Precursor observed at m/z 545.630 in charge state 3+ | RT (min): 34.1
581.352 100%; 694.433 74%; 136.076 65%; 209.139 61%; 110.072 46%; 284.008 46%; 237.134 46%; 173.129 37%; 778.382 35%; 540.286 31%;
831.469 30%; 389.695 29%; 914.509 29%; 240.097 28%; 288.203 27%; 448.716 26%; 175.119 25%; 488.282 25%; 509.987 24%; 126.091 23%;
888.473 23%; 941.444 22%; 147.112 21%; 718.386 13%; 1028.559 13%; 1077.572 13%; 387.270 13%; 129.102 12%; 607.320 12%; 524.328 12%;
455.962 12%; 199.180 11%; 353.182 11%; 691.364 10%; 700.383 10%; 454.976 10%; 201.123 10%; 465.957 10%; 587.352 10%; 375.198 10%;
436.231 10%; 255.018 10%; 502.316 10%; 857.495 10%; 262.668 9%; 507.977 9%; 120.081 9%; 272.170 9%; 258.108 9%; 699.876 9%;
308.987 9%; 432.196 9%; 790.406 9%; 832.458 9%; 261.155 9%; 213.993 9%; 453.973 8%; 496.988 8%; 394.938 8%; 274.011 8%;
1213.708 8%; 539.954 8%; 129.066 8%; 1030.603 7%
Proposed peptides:
1. HVAEK(ac)NGYLGHVIR (prob. 75%)
2. (ac)-HVAEKNGYLGHVIR (prob. 25%)
Too few site-determining ions to place the modification firmly.
Protein match: Protein sel-1 homolog 3 (SEL1L3, Q68CR1) | Location: 866-879 | Observed mass: 1633.868 Da
Explained peaks under the best match: {"175.119": "y1", "288.203": "y2", "387.270": "y3", "524.328": "y4", "262.668": "y4^2+", "581.352": "y5", "694.433": "y6", "857.495": "y7", "914.509": "y8", "1028.559": "y9", "699.876": "y12^2+", "237.134": "b2", "607.320": "b5", "778.382": "b7", "389.695": "b7^2+", "941.444": "b8", "691.364": "y12-17^2+", "209.139": "a2", "539.954": "parent-17^3+", "110.072": "imm(H)", "126.091": "imm(K(ac)-17)", "136.076": "imm(Y)", "700.383": "y12^2+ M+1"}

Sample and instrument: In terms of species, the sample is from Homo sapiens. The digest was prepared with trypsin. Peptides were fragmented with HCD.